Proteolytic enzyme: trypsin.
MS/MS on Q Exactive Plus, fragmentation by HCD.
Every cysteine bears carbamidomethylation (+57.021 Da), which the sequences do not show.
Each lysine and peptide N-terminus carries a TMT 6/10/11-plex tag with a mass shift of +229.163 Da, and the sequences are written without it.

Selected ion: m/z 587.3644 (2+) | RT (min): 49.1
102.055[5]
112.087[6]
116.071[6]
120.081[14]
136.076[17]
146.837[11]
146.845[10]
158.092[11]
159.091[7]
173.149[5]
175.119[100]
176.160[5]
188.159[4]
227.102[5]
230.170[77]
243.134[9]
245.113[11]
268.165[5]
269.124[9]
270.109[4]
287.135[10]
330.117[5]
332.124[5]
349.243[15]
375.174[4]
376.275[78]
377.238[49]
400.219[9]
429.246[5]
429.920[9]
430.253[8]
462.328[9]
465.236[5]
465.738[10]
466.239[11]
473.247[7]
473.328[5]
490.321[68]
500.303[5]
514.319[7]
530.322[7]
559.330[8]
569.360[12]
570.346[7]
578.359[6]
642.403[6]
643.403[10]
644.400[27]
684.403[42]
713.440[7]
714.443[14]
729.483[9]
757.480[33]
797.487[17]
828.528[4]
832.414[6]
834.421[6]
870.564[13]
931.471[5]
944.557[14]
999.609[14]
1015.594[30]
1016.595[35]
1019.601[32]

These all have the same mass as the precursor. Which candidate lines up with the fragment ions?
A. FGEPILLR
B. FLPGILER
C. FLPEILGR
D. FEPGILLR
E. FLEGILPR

FLPGILER, option B. Matched b and y ions per candidate: 4 for A, 9 for B, 6 for C, 4 for D and 6 for E.

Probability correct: 0.99
Fragment matches: 175.119 y1+ | 230.170 tag ion | 490.321 b2+ | 377.238 b1+ | 684.403 y6+ | 757.480 b5+ | 644.400 b4+ | 797.487 y7+ | 349.243 a1+ | 999.609 b7+ | 120.081 F immonium | 870.564 b6+ | 569.360 b3-H2O+ | 158.092 y1-NH3+ | 287.135 y2-NH3+ | 462.328 a2+ | 729.483 a5+ | 243.134 LE internal | 400.219 y3-NH3+ | 578.359 prec-H2O++ | 112.087 R-NH3 immonium | 102.055 E immonium | 268.165 LPG internal